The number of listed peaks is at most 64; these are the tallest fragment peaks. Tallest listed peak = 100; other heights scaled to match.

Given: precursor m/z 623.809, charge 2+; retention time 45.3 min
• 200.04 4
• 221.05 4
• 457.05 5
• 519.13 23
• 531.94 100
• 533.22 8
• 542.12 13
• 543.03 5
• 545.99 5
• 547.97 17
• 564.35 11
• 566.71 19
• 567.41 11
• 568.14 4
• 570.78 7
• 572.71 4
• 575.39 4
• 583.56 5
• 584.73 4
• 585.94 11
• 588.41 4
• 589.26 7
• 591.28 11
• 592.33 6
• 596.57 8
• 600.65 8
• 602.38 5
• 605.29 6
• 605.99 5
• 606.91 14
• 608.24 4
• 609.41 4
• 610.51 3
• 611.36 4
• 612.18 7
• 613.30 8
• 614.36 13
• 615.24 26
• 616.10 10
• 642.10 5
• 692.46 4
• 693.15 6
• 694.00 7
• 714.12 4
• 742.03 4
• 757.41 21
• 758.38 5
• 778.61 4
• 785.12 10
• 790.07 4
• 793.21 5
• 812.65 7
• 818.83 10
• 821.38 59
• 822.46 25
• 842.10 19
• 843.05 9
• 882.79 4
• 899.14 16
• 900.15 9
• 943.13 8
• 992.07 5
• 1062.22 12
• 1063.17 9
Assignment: IAYGGAQEYFK
Confidence: 50%
Lower-ranked matches: LAYGGAQEYFK 50%
The sequence fits with Ile and with Leu.
Neutral mass: 1245.603 Da
Peak assignments under the best match: y3 (457.05); y9(2+) (531.94); y4-H2O (568.14); y4 (585.94); y5 (714.12); y6 (785.12); b8 (790.07); y7 (842.10); y7 iso1 (843.05); y8 (899.14); y8 iso1 (900.15); y9 (1062.22); y9 iso1 (1063.17)

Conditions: Protein cleavage by trypsin. Fragmentation technique: CID. Fragment masses are of low resolution, good to about 0.5 m/z.